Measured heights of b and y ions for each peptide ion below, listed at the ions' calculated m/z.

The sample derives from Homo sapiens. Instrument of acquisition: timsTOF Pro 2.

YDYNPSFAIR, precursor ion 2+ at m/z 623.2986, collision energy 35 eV
279.098=100 = b2,506.309=64 = y4,593.341=35 = y5,690.393=62 = y6,804.436=32 = y7,967.500=27 = y8

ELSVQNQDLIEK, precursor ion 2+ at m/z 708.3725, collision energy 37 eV
243.134=100 = b2,276.155=89 = y2,330.166=44 = b3,389.239=53 = y3,557.293=17 = b5,617.350=75 = y5
745.409=74 = y6,799.394=39 = b7,859.452=8 = y7,987.511=43 = y8,1086.579=24 = y9,1173.611=21 = y10

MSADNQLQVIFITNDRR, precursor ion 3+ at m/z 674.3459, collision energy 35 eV
331.220=46 = y2,405.144=34 = b4,567.325=40 = y9++,631.354=100 = y10++,661.338=28 = y5,687.896=44 = y11++
751.926=31 = y12++,774.422=24 = y6,808.947=52 = y13++,866.460=71 = y14++,901.979=40 = y15++,921.490=23 = y7
945.495=45 = y16++,1034.574=12 = y8,1261.701=29 = y10

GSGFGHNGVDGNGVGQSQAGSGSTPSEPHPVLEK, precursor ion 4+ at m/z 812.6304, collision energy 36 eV
389.239=70 = y3,543.231=42 = b6,550.231=63 = b12++,566.803=68 = y10++,578.742=100 = b13++,585.361=98 = y5
617.327=63 = y11++,628.276=40 = b14++,656.787=61 = b15++,657.274=63 = b7,660.843=26 = y12++,714.295=36 = b8
720.816=61 = b16++,732.870=30 = y14++,761.381=44 = y15++,764.332=48 = b17++,796.899=91 = y16++,813.364=25 = b9
819.472=30 = y7,828.362=22 = b18++,860.929=49 = y17++,863.880=74 = b19++,892.391=66 = b20++,904.445=43 = y18++
948.515=40 = y8,985.412=36 = b11,996.985=39 = y20++,1035.547=16 = y9,1099.455=41 = b12,1132.600=22 = y10
1156.477=19 = b13,1233.647=25 = y11,1255.545=22 = b14,1312.567=7 = b15,1421.671=41 = y29++,1440.625=16 = b16
1527.657=20 = b17

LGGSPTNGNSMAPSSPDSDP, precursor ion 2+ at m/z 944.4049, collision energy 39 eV
513.267=51 = b6,530.209=100 = y5,617.241=87 = y6,627.310=97 = b7,684.331=83 = b8,798.374=66 = b9
801.326=33 = y8,872.363=39 = y9,885.406=82 = b10,1003.404=40 = y10,1087.484=72 = b12,1090.436=35 = y11
1204.479=74 = y12,1271.568=24 = b14,1358.600=39 = b15

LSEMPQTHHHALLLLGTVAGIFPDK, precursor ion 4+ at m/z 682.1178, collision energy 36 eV
330.166=62 = b3,359.193=61 = y3,635.293=97 = b11++,676.366=40 = y6,691.835=67 = b12++,747.404=39 = y7
748.377=100 = b13++,861.461=52 = b15++,947.520=48 = y9

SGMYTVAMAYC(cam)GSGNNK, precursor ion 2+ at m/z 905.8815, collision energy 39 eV
261.156=90 = y2,375.199=100 = y3,432.220=60 = y4,540.212=52 = b5,576.274=66 = y6,639.281=77 = b6
710.318=35 = b7,736.304=44 = y7,841.358=92 = b8,899.368=39 = y8,912.395=32 = b9,970.405=42 = y9
1101.445=82 = y10,1172.482=79 = y11,1271.551=39 = y12,1372.598=34 = y13

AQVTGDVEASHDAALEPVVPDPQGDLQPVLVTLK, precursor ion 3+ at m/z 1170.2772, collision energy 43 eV
460.313=62 = y4,671.336=21 = b7,704.414=54 = y13++,733.350=100 = b15++,810.454=96 = y15++,859.988=52 = y16++
945.466=96 = b19++,1051.505=73 = b21++,1182.709=68 = y11,1465.692=42 = b15,1594.734=46 = b16,1655.364=11 = y32++